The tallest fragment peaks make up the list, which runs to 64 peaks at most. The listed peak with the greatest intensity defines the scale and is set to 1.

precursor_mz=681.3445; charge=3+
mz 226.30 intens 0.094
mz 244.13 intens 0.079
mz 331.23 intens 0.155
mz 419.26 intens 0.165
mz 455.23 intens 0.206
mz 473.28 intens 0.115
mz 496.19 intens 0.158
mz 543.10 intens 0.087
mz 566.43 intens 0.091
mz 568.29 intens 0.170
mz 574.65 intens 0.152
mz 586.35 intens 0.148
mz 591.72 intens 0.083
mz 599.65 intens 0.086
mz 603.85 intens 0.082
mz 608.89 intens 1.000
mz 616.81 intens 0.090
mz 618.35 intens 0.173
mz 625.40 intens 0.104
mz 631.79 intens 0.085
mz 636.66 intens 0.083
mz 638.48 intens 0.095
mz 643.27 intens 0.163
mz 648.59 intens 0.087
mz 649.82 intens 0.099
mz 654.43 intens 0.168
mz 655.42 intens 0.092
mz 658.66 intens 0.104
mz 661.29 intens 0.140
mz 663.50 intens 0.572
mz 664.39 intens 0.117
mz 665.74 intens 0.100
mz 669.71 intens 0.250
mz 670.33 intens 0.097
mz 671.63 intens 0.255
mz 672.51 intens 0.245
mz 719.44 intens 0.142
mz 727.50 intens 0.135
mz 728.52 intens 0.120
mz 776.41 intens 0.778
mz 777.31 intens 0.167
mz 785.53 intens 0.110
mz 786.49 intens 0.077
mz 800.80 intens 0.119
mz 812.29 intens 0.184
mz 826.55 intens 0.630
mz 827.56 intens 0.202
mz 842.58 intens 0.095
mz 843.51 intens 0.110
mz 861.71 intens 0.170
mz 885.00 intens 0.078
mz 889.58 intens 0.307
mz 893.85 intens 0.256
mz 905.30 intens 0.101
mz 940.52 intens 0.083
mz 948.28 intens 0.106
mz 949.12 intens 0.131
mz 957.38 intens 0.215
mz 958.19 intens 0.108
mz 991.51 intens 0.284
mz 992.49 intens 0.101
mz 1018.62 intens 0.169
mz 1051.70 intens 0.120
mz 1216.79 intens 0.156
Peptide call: KQQLASAVPQPSHVEVSTN with a sodium ion in place of a proton (+21.982 Da) (unlocalised)
Assignment confidence: 0.90
Organism: Trypanosoma brucei | Precursor neutral mass: 2041.012 Da
Peak assignments: 608.89 is y(11)^2, 826.55 is b(8), 991.51 is y(9), 893.85 is y(17)^2, 827.56 is b(8) iso1, 812.29 is b(15)^2, 618.35 is b(12)^2, 861.71 is b(16)^2, 496.19 is y(9)^2, 1216.79 is y(11), 727.50 is b(7), 1051.70 is b(10), 658.66 is y(12)^2, 992.49 is y(9) iso1, 905.30 is b(17)^2, 670.33 is y(6), 638.48 is b(6)-H2O

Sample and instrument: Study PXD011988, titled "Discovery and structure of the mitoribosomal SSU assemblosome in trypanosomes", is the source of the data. The sample was obtained from Trypanosoma brucei brucei TREU927. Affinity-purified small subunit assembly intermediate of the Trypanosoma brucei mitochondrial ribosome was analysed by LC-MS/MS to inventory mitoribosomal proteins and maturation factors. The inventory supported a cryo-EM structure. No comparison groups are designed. Reduction (TCEP), alkylation (iodoacetamide), Lys-C and trypsin digestion, Sep-Pak tC18 cleanup; LC-MS/MS on LTQ Orbitrap Elite, 120,000 resolution MS1, ion trap fragmentation. The sample: strain: TREU927; material: affinity-purified mitoribosomal small subunit assembly intermediate. The protease here was trypsin. Source instrument: LTQ Orbitrap Elite. The fragment scans are low resolution (about ±0.5 m/z).